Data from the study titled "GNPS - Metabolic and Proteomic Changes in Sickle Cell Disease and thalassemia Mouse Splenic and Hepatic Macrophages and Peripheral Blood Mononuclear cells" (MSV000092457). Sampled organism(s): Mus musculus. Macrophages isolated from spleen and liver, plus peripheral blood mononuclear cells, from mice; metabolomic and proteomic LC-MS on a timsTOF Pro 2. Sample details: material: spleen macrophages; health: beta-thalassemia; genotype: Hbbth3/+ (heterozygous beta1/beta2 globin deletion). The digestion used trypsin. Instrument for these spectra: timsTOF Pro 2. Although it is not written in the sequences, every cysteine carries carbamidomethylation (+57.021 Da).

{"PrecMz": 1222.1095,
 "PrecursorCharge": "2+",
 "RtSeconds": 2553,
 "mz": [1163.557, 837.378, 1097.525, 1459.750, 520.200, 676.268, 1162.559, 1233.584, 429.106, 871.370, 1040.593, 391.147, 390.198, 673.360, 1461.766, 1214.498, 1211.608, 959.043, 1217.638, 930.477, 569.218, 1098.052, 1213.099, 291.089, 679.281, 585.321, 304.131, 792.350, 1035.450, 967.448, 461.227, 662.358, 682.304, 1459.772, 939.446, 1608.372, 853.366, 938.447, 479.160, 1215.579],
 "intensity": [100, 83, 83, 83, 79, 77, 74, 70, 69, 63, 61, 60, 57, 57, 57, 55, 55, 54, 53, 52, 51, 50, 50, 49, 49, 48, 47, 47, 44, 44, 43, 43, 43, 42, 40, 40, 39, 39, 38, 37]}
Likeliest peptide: FSTCDLFIIIASEQFSSNHVK
Confidence: very likely, 90%
Other candidates: none close
Formula: C110H167N27O34S | Matched intensity: 27% | Bond coverage: 5 of 20 | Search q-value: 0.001 | Precursor neutral mass: 2442.204 Da | Order not shown by the fragments: F1-F7, S12-K21
Labelled peaks: y10 at 1162.559, y11 at 1233.584, y13 at 1459.750, b7 at 871.370, b9 at 1097.525, y11-H2O at 1215.579, b7-H2O at 853.366, precursor-H2O 2+ at 1213.099, y10 isotope at 1163.557